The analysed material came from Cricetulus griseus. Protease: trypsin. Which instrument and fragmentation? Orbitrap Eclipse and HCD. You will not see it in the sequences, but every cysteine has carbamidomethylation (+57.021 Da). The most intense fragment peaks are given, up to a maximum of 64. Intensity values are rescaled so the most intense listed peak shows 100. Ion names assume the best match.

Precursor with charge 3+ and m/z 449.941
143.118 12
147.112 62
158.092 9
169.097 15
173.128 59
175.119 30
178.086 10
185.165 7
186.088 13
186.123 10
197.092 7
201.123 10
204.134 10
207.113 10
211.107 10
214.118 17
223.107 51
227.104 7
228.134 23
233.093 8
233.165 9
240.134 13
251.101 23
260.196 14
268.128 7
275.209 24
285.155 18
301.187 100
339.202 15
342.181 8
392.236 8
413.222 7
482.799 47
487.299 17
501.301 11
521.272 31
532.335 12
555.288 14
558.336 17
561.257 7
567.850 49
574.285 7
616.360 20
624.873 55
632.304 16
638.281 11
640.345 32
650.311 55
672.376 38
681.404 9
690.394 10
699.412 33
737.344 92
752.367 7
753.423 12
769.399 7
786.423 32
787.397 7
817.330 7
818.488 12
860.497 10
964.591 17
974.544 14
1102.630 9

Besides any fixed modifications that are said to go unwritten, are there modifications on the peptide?
No modifications to list.

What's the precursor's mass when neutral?
The calculation (m/z − 1.00728) × 3 returns 1346.801 Da.

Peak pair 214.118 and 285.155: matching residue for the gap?
That is a gap of 71.037, so it matches alanine (A) (residue mass 71.037).

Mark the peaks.
y1 = 147.112, a2 = 186.123, b2-NH3 = 197.092, b2 = 214.118, b3-NH3 = 268.128, y2 = 275.209, b3 = 285.155, y8 2+ = 482.799, y4 = 501.301, y9 2+ = 532.335, y10 2+ = 567.850, y11-NH3 2+ = 616.360, y11 2+ = 624.873, internal PRPIPE = 690.394, y8 = 964.591

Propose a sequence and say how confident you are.
* VNAVPRPIPEKK	99%

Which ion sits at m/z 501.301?
You are looking at y4 at m/z 501.301, which corresponds to the last 4 residues (PEKK), charge 1+.

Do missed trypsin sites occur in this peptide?
The peptide has 1, after K11.

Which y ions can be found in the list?
y1, y2, y4, y8, y9, y10 and y11.